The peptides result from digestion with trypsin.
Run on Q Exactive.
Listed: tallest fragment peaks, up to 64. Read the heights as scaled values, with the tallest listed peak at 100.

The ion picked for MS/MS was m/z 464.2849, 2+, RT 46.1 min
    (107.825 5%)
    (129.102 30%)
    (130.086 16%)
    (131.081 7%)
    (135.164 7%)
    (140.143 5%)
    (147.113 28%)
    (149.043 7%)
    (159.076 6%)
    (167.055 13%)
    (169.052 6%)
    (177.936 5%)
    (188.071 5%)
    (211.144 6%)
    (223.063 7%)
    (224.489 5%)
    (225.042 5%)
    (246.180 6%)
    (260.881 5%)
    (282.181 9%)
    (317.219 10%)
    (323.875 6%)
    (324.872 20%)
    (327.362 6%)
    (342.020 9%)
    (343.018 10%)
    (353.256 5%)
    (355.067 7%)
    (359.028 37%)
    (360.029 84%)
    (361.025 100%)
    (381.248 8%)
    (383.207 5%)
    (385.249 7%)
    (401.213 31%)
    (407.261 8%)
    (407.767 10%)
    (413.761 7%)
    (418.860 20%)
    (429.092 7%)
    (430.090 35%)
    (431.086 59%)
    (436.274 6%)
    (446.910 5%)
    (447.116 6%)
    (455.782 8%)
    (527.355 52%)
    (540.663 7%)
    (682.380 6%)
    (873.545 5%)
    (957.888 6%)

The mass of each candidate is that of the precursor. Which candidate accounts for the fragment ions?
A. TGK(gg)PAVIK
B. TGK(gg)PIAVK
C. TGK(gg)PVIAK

B - TGK(gg)PIAVK. b and y ions that find a matching peak: 6 for A, 9 for B and 6 for C.

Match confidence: 99%
Labelled peaks: y1-H2O at 129.102, y1-NH3 at 130.086, a2 at 131.081, y1 at 147.113, b2 at 159.076, y2 at 246.180, PIA internal at 282.181, y3 at 317.219, PIAV internal at 381.248, b3-H2O at 383.207, y6(2+) at 385.249, b3 at 401.213, y7(2+) at 413.761, y5 at 527.355, b6 at 682.380